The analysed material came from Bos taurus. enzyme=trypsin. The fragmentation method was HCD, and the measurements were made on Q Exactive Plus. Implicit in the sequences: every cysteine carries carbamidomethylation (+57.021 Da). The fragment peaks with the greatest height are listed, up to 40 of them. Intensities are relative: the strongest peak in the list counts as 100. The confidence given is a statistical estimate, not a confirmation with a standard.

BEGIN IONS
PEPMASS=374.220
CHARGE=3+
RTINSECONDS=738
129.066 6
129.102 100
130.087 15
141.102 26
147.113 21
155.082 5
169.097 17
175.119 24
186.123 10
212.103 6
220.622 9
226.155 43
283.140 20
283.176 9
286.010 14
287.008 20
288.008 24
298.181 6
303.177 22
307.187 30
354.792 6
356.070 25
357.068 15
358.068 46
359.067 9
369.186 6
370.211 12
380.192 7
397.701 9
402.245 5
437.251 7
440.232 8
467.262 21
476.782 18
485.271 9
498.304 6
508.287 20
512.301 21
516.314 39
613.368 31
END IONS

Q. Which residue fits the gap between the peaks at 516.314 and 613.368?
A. Observed 97.054, residue mass 97.053, matched to proline (P).

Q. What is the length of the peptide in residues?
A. Residues: 12.

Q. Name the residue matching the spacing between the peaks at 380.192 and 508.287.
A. The interval measures 128.095 and matches lysine (K), residue mass 128.095.

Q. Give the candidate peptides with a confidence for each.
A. PAGGPKPPSGKK
Assignment confidence: 99%

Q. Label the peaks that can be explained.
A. y1 +K at 147.113, y5 at 516.314, y6 +P at 613.368, y6(2+) at 307.187, y10(2+) at 476.782, y11(2+) +A at 512.301, b2 +PA at 169.097, b4 +GG at 283.140, b5 +P at 380.192, b6 +K at 508.287, b7(2+) +P at 303.177, y1-18 at 129.102, y1-17 at 130.087, y5-18 at 498.304, y6-18(2+) at 298.181, a2 at 141.102, int. GGP at 212.103, int. GPK at 283.176, int. PSGK at 370.211, int. PPSGK at 467.262

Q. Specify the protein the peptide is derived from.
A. T-complex protein 1 subunit theta (CCT8, Q3ZCI9), residues 529 to 540; number of other genes with the same peptide: 2.

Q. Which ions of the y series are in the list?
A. y1, y5, y6, y10 and y11.